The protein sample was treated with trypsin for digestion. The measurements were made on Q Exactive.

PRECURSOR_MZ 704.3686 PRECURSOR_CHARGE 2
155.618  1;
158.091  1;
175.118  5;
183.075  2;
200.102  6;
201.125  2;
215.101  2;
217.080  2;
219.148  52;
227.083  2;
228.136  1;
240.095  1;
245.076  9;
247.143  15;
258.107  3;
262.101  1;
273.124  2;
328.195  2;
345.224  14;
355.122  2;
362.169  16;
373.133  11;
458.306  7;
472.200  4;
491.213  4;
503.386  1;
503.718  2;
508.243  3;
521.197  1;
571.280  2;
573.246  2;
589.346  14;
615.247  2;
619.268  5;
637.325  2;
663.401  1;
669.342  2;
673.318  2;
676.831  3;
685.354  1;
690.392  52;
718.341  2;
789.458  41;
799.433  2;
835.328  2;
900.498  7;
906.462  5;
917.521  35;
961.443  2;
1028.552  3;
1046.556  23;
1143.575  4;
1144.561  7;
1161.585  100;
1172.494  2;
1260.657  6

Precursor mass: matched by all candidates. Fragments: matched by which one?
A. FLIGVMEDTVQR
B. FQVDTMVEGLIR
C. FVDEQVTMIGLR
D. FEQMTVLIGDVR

Option C, FVDEQVTMIGLR.

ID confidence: almost certain, 99%
Assigned peaks: 175.118 -> y1, 345.224 -> y3, 458.306 -> y4, 589.346 -> y5, 690.392 -> y6, 789.458 -> y7, 917.521 -> y8, 1046.556 -> y9, 1161.585 -> y10, 1260.657 -> y11, 247.143 -> b2, 362.169 -> b3, 491.213 -> b4, 619.268 -> b5, 718.341 -> b6, 158.091 -> y1-NH3, 328.195 -> y3-NH3, 900.498 -> y8-NH3, 1028.552 -> y9-H2O, 1143.575 -> y10-H2O, 1144.561 -> y10-NH3, 219.148 -> a2, 215.101 -> internal VD, 217.080 -> internal DE-CO, 240.095 -> internal EQ-H2O, 245.076 -> internal DE, 258.107 -> internal EQ, 355.122 -> internal DEQ-H2O, 373.133 -> internal DEQ, 472.200 -> internal VDEQ